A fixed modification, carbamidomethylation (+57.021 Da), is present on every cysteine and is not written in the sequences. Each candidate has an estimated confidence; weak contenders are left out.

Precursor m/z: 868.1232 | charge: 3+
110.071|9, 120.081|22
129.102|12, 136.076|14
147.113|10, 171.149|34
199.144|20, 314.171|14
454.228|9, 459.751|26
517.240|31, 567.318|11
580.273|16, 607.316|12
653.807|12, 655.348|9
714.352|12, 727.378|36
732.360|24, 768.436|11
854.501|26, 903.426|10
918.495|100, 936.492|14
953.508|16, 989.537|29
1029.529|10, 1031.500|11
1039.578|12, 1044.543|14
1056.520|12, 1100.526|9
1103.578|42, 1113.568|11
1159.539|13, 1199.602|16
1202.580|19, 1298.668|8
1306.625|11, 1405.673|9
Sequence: VVDASIM(ox)PSIVSGNLNAPTIM(ox)IAEK
Conf.: fairly confident, 90%
PTMs: oxidation on M7 and oxidation on M21
Elemental formula: C112H192N28O38S2
Mass error: +3.2 ppm
Precursor neutral mass: 2601.348 Da
Order not fixed by the main ion series: A4-M7, P8-I10, V11-L15, P18-I20, M21-E24
Fragment ions: 129.102 y1-H2O | 147.113 y1 | 171.149 a2 | 199.144 b2 | 314.171 b3 | 454.228 b5-H2O | 459.751 y8++ | 567.318 b6-H2O | 607.316 y5 | 714.352 b7-H2O | 732.360 b7 | 854.501 y8-CH4SO | 918.495 y8 | 989.537 y9 | 1029.529 b10 | 1039.578 y10-CH4SO | 1103.578 y10

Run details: The sample was prepared from Scophthalmus maximus. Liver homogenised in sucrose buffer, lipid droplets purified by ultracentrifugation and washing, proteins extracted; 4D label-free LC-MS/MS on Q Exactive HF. Proteolysis: trypsin. Instrument = Q Exactive HF; fragmentation = HCD.